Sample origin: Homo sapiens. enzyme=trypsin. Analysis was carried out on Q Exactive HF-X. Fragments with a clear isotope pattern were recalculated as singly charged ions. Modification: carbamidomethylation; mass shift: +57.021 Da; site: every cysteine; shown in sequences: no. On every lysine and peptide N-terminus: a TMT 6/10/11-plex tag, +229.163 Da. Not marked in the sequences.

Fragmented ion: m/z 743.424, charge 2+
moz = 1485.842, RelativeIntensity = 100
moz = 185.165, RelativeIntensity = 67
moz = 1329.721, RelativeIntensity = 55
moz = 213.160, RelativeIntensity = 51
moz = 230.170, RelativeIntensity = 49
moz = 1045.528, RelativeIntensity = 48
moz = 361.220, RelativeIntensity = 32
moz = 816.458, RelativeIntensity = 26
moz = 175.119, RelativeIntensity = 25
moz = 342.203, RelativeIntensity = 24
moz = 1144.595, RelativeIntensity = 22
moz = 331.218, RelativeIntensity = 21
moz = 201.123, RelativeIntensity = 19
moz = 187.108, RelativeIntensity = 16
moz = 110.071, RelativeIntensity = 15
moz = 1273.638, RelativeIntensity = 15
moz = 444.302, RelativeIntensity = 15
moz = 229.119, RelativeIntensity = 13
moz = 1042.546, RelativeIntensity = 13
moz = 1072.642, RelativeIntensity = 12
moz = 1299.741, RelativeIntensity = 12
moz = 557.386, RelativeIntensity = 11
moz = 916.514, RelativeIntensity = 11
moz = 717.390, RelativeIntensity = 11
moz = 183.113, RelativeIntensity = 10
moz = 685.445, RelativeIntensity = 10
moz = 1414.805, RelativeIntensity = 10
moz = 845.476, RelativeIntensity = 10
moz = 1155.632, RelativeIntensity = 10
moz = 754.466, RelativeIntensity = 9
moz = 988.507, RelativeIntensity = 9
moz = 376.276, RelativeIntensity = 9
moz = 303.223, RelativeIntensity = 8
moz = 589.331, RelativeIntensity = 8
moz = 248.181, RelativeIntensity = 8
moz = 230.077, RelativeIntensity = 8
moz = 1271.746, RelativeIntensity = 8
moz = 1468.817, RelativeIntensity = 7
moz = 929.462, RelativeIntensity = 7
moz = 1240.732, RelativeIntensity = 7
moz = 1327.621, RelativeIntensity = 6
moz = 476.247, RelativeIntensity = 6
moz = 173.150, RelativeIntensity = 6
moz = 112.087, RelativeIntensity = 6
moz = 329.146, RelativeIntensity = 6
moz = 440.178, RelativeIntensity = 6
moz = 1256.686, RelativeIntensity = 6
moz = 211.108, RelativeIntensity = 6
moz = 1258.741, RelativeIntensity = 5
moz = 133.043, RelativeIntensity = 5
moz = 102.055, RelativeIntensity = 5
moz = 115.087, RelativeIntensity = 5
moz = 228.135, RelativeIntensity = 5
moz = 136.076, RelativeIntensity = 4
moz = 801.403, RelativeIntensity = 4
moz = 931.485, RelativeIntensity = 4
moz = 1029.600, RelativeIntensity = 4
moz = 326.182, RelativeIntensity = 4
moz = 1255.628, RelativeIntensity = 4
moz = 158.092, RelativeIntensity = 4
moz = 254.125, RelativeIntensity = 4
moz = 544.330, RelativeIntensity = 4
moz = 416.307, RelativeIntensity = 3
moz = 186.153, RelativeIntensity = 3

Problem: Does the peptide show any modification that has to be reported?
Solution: No, none to report.

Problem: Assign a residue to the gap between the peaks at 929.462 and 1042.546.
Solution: Observed difference: 113.084. Matching residue: leucine or isoleucine (L/I). Residue mass: 113.084.

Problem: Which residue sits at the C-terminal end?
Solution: A, alanine.

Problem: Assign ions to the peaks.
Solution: immonium R-NH3 112.09 | immonium C(cam) 133.04 | y(2) 187.11 | cleaved tag 230.17 | a(1) 303.22 | y(3)-NH3 326.18 | b(1) 331.22 | a(2) 416.31 | b(2) 444.30 | b(3) 557.39 | b(4) 685.45 | y(7) 801.40 | b(5) 845.48 | b(6) 916.51 | y(8) 929.46 | b(7) 1029.60 | y(9) 1042.55 | y(10) 1155.63 | a(9) 1271.75 | b(9) 1299.74 | parent 1485.84

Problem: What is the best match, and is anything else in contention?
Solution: {"TILQCALNRPA": "99%"}

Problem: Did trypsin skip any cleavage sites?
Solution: No site was missed.

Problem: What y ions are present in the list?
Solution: y2, y7, y8, y9 and y10.

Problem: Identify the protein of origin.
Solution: Annexin A7 (ANXA7, P20073), residues 409 to 419.

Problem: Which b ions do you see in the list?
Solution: b1, b2, b3, b4, b5, b6, b7 and b9.